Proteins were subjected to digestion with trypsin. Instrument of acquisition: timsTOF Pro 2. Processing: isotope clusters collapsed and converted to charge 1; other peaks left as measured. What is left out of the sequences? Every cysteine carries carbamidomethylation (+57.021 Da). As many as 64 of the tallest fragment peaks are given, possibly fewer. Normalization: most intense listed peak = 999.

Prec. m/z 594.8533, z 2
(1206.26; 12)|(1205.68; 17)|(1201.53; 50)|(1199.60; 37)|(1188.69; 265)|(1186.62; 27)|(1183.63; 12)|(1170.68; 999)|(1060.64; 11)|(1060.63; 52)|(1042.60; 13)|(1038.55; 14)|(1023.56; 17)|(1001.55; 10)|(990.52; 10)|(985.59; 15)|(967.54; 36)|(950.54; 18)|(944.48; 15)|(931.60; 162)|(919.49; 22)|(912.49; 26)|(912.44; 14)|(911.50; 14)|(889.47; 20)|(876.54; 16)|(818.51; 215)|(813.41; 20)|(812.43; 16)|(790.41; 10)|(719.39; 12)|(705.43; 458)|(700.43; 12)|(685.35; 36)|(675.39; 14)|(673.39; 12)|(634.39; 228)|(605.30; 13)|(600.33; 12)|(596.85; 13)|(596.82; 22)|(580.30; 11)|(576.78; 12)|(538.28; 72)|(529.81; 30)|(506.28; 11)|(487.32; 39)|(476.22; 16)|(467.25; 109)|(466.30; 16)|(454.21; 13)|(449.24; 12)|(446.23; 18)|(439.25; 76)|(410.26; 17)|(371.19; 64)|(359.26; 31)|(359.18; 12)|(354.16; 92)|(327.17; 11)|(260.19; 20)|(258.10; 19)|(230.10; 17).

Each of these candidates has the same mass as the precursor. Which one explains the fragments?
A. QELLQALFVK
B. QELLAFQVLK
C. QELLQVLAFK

B, QELLAFQVLK. b and y ions matched in the spectrum: 8 for A, 11 for B and 8 for C.

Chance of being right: 0.99
Assigned peaks: 258.10 -> b2; 354.16 -> b3-NH3; 359.26 -> y3; 371.19 -> b3; 446.23 -> internal-AFQV; 466.30 -> y8^2; 467.25 -> b4-NH3; 487.32 -> y4; 538.28 -> b5-NH3; 634.39 -> y5; 685.35 -> b6-NH3; 705.43 -> y6; 812.43 -> b7-H2O; 813.41 -> b7-NH3; 818.51 -> y7; 911.50 -> b8-H2O; 912.49 -> b8-NH3; 931.60 -> y8; 1042.60 -> b9; 1060.64 -> y9; 1188.69 -> parent